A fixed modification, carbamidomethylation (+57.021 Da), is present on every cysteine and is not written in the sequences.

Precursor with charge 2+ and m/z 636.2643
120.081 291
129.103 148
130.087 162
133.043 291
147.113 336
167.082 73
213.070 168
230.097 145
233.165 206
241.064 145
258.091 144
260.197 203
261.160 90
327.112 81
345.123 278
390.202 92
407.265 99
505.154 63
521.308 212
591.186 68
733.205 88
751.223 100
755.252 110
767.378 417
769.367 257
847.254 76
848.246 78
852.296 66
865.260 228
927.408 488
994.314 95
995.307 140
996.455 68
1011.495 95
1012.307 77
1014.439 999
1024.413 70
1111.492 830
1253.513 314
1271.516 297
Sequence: CPSCMDNFLK [99%]
Molecular formula: C52H82N14O17S3; Calculated monoisotopic mass: 1270.5145 Da; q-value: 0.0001; From protein: NPC intracellular cholesterol transporter 1 isoform X1 (LOC113497190, A0A7E5VWB4); Location: 108-117; Species: Trichoplusia ni; Residues whose order the peaks leave open: M5-D6
Fragment matches: {"120.08": "immonium F", "129.10": "y1-H2O", "130.09": "y1-NH3", "133.04": "a1", "147.11": "y1", "230.10": "a2", "233.17": "int. FL-CO", "258.09": "b2", "260.20": "y2", "261.16": "int. FL", "327.11": "b3-H2O", "345.12": "b3", "407.27": "y3", "505.15": "b4", "521.31": "y4", "733.21": "b6-H2O", "751.22": "b6", "767.38": "y6", "847.25": "b7-H2O", "848.25": "b7-NH3", "865.26": "b7", "927.41": "y7", "994.31": "b8-H2O", "995.31": "b8-NH3", "1014.44": "y8", "1111.49": "y9", "1271.52": "parent"}

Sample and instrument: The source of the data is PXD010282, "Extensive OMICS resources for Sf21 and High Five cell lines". Species in the dataset: Spodoptera frugiperda and Trichoplusia ni. Sample conditions: strain: High Five; material: cells; extract: tryptic peptides, high pH reversed-phase prefractionated; method: MaxQuant Andromeda peak list, HCD FTMS. Cleavage enzyme: trypsin. Charge deconvolution was applied to those fragments whose charge was readable.